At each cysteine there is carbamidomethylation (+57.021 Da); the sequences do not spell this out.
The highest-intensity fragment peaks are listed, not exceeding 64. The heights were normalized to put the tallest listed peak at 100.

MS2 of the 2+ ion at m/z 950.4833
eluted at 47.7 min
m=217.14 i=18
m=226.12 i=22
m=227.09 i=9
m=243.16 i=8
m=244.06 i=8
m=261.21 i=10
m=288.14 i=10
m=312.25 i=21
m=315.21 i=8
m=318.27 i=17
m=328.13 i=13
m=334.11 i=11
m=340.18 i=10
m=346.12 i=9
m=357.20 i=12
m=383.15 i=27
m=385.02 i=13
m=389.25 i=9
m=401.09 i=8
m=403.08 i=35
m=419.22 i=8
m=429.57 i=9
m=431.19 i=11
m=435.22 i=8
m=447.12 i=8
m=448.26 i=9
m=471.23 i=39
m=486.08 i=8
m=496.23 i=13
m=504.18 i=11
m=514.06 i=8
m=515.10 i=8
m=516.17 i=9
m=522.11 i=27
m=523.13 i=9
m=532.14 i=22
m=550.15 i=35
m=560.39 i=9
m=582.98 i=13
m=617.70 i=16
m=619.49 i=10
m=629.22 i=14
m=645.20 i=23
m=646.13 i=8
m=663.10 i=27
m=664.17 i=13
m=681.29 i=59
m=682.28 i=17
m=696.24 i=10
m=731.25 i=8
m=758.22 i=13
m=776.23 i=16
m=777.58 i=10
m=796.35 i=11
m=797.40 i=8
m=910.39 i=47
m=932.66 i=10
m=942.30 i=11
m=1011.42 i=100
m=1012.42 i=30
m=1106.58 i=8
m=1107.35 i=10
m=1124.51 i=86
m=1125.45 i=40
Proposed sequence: DTEGFLLLTNDGQLAHR, confident
Precursor mass error: +1.8 ppm
Share of listed intensity explained: 65%
Backbone bonds with an ion: 13 of 16
Stretches of unproven order: D1-T2, G12-Q13, H16-R17
Ion assignments: 312.25 y2+; 383.15 y3+; 496.23 y4+; 681.29 y6+; 796.35 y7+; 910.39 y8+; 1011.42 y9+; 1124.51 y10+; 619.49 y11++; 217.14 b2+; 346.12 b3+; 403.08 b4+; 550.15 b5+; 663.10 b6+; 776.23 b7+; 1106.58 y10-H2O+; 328.13 b3-H2O+; 385.02 b4-H2O+; 532.14 b5-H2O+; 645.20 b6-H2O+; 758.22 b7-H2O+; 522.11 a5+; 646.13 b6-H2O+ isotope; 664.17 b6+ isotope; 682.28 y6+ isotope; 1012.42 y9+ isotope; 1125.45 y10+ isotope

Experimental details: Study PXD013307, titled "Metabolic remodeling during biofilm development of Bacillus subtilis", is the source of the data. Species sampled: Bacillus subtilis subsp. subtilis NCIB 3610 = ATCC 6051 = DSM 10. Sample details: strain: NCIB 3610; material: pellicle biofilm cells; time: 28 h. Peptides were produced with trypsin as the protease. Fragmentation | HCD. Fragments were measured at unit resolution, so match them within 0.5 m/z.